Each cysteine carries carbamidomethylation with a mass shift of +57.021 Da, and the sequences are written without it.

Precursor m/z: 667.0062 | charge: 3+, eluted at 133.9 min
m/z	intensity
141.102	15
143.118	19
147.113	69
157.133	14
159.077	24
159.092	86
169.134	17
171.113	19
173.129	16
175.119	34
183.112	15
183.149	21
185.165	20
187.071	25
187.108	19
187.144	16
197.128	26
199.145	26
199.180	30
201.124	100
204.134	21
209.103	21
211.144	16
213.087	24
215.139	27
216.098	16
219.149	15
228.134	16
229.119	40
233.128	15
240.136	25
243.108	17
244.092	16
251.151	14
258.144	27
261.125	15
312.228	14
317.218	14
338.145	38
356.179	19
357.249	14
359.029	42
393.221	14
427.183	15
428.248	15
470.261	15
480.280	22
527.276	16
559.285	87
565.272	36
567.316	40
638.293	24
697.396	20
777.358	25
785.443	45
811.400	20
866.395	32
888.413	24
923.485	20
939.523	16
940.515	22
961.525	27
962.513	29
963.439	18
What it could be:
  AHEINPDWIENTVYLGK | 0.99
Mods: none
Backbone bonds with an ion: 10 of 16
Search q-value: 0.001
Precursor neutral mass: 1997.997 Da
Cleavage: one end was not made by the enzyme
Fragment assignments:
147.113: y(1)
204.134: y(2)
317.218: y(3)
480.280: y(4)
923.485: y(8)
209.103: b(2)
338.145: b(3)
565.272: b(5)
777.358: b(7)
963.439: b(8)
187.108: y(2)-NH3
159.092: immonium W

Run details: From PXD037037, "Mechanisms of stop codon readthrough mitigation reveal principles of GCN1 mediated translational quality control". The study covers Caenorhabditis elegans and Homo sapiens. Digestion: trypsin. Setup: Q Exactive HF, HCD.